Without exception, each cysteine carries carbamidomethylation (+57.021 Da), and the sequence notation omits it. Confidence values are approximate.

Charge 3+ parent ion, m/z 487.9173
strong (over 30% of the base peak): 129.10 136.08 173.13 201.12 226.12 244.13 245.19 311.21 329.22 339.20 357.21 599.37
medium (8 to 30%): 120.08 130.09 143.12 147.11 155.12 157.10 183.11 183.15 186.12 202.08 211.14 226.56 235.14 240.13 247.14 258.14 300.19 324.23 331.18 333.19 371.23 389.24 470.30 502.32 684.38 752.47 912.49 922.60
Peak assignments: y1-18 at 129.10 | y1-17 at 130.09 | imm Y at 136.08 | y1 at 147.11 | a2 at 235.14 | y2 at 333.19 | y5 at 684.38 | y7 at 912.49
Match: VYGTEDITHLWK, probability 0.90
Mods: none; Calculated monoisotopic mass: 1460.7300 Da; Backbone bonds with an ion: 4 of 11; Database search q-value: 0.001; From protein: Leucyl aminopeptidase (Aminopeptidase T) (Ferpe_0941, H9UC08); Observed mass: 1460.730 Da

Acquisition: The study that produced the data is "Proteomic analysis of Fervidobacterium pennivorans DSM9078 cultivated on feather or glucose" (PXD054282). The origin of the sample is Fervidobacterium pennivorans DSM 9078. Sample conditions: strain: DSM 9078; genome: CP003260. Cleaved with trypsin. The instrument was Orbitrap Exploris 480.